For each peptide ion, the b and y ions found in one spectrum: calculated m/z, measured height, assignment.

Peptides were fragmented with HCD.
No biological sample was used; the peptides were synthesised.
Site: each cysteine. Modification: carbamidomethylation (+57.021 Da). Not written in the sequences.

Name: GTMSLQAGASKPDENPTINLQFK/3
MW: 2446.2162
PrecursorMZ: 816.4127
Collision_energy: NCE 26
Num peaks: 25
147.113 111 y1
159.076 111 b2
294.181 166 y2
377.149 166 b4
480.779 278 y8++
490.233 55 b5
535.324 55 y4
618.292 55 b6
649.367 222 y5
689.329 111 b7
708.362 222 y12++
762.451 111 y6
772.409 111 y13++
815.925 166 y14++
851.444 166 y15++
863.499 111 y7
879.955 999 y16++
904.419 111 b10
915.473 943 y17++
960.551 333 y8
979.503 666 y18++
1036.045 166 y19++
1079.561 278 y20++
1203.637 55 y10
1415.717 333 y12

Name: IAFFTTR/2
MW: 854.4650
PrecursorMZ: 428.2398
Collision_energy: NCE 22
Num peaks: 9
185.128 410 b2
276.167 20 y2
332.197 60 b3
336.179 160 y5++
371.698 10 y6++
377.214 160 y3
524.283 300 y4
671.351 999 y5
742.388 410 y6

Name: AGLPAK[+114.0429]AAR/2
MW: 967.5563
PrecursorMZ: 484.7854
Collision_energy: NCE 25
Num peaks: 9
175.119 10 y1
242.150 60 b3
317.193 20 y3
364.214 999 y6++
420.756 80 y7++
449.267 10 y8++
559.331 20 y4
630.368 30 y5
727.421 440 y6

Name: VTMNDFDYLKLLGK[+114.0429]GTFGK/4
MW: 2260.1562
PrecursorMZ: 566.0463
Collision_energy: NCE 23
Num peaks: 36
147.113 10 y1
201.123 370 b2
204.134 20 y2
351.203 20 y3
376.208 20 y6++
404.719 60 y7++
425.931 10 y11+++
446.207 20 b4
452.250 30 y4
461.261 30 y8++
480.285 80 y12+++
509.272 130 y5
517.803 20 y9++
518.628 40 y13+++
561.234 140 b5
567.651 40 y14+++
581.851 90 y10++
584.971 10 b14+++
605.993 40 y15+++
638.393 130 y11++
644.007 180 y16+++
670.831 20 b11++
687.687 999 y17+++
719.924 180 y12++
721.370 460 y18+++
727.373 20 b12++
751.410 20 y6
777.438 290 y13++
808.431 60 y7
823.329 60 b7
850.972 80 y14++
908.486 120 y15++
921.515 50 y8
965.507 210 y16++
986.392 10 b8
1034.599 10 y9

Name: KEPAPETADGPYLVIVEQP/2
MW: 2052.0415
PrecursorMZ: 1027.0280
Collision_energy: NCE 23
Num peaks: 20
116.071 60 y1
244.129 140 y2
373.172 180 y3
426.235 120 b4
472.240 90 y4
585.324 80 y5
628.793 30 b12++
684.393 30 y6
685.335 240 b13++
734.870 879 b14++
791.412 999 b15++
824.415 40 b8
840.946 789 b16++
905.467 759 b17++
939.442 110 b9
969.496 989 b18++
996.463 30 b10
1369.663 70 b13
1468.732 140 b14
1581.816 60 b15

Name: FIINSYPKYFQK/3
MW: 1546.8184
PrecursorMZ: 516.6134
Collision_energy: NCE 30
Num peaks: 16
147.113 120 y1
261.160 220 b2
275.171 40 y2
405.729 70 y6++
422.240 50 y3
487.261 30 y7++
530.777 90 y8++
585.303 80 y4
587.798 420 y9++
644.340 999 y10++
700.882 170 y11++
713.398 30 y5
810.451 599 y6
973.514 90 y7
1060.546 180 y8
1174.589 100 y9

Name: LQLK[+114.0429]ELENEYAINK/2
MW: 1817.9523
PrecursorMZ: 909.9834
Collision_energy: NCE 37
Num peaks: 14
147.113 240 y1
242.150 999 b2
261.156 779 y2
355.234 120 b3
374.240 270 y3
445.277 240 y4
608.340 160 y5
737.383 70 y6
851.426 150 y7
980.468 190 y8
1093.552 150 y9
1222.595 210 y10
1464.733 70 y11
1577.817 70 y12

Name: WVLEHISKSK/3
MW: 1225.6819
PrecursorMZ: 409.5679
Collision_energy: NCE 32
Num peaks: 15
147.113 309 y1
234.145 529 y2
281.682 59 y5++
286.155 118 b2
350.211 823 y6++
362.240 132 y3
414.732 323 y7++
449.272 999 y4
471.274 720 y8++
520.809 705 y9++
562.356 676 y5
665.341 59 b5
699.415 543 y6
828.457 441 y7
941.541 103 y8

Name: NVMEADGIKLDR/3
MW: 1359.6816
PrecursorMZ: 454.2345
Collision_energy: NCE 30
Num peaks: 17
175.119 292 y1
214.119 207 b2
266.166 61 y4++
290.146 73 y2
351.219 280 y6++
403.230 219 y3
408.732 134 y7++
444.251 451 y8++
508.772 573 y9++
531.325 378 y4
574.292 999 y10++
623.827 61 y11++
644.409 49 y5
701.430 317 y6
816.457 231 y7
887.495 402 y8
1016.537 146 y9